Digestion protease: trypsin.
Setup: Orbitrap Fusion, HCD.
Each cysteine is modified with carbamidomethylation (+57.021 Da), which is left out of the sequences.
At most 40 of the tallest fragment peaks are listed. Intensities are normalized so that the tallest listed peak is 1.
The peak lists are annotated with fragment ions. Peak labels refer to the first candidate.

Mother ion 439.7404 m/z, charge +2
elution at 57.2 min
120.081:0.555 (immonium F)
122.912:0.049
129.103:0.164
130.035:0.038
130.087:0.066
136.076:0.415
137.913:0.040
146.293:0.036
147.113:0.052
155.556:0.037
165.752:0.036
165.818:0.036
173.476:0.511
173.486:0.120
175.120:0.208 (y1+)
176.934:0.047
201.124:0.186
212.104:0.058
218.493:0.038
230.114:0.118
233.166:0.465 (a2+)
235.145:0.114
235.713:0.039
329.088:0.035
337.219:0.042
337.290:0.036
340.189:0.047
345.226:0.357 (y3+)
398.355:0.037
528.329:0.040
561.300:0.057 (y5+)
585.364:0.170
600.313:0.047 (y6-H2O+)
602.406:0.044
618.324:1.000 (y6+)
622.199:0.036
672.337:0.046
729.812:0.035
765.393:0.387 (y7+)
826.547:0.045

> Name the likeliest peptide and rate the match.
  LFGTDGLR, 0.99

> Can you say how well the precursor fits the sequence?
The theoretical m/z is 439.7402, which gives an error of +0.5 ppm.